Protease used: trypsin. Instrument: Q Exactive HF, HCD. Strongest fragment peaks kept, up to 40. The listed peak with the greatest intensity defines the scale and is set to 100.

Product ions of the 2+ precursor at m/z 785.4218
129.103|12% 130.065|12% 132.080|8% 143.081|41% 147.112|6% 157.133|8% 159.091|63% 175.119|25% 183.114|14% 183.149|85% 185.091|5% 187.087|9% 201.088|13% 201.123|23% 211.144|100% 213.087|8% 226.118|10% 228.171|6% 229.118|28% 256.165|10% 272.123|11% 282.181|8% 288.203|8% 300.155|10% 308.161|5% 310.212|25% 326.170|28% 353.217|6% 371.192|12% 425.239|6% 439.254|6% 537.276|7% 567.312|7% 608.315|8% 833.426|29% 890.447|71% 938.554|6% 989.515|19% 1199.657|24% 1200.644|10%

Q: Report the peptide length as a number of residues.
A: A total of 15 residues.

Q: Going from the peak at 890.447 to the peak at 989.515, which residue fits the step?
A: A residue mass of 99.068, that of valine (V), matches the observed gap of 99.068.

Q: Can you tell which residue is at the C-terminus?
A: It is arginine (R).

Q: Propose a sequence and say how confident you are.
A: AAIDPLVGPQAYQAR
Assignment confidence: 99%

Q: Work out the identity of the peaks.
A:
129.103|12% [none] 130.065|12% [none] 132.080|8% [none] 143.081|41% [b2] 147.112|6% [none] 157.133|8% [none] 159.091|63% [none] 175.119|25% [y1] 183.114|14% [none] 183.149|85% [none] 185.091|5% [none] 187.087|9% [none] 201.088|13% [none] 201.123|23% [none] 211.144|100% [none] 213.087|8% [none] 226.118|10% [none] 228.171|6% [a3] 229.118|28% [none] 256.165|10% [b3] 272.123|11% [none] 282.181|8% [none] 288.203|8% [none] 300.155|10% [internal AID] 308.161|5% [none] 310.212|25% [internal PLV] 326.170|28% [internal IDP] 353.217|6% [none] 371.192|12% [b4] 425.239|6% [internal DPLV] 439.254|6% [internal IDPL] 537.276|7% [y4] 567.312|7% [none] 608.315|8% [y5] 833.426|29% [y7] 890.447|71% [y8] 938.554|6% [none] 989.515|19% [y9] 1199.657|24% [y11] 1200.644|10% [none]

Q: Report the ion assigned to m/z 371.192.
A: Assignment for m/z 371.192: b4, i.e. the first 4 residues (AAID), charge 1+.

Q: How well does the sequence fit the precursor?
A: m/z (calc) = 785.4228; error = -1.3 ppm.

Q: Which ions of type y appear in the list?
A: y1, y4, y5, y7, y8, y9 and y11.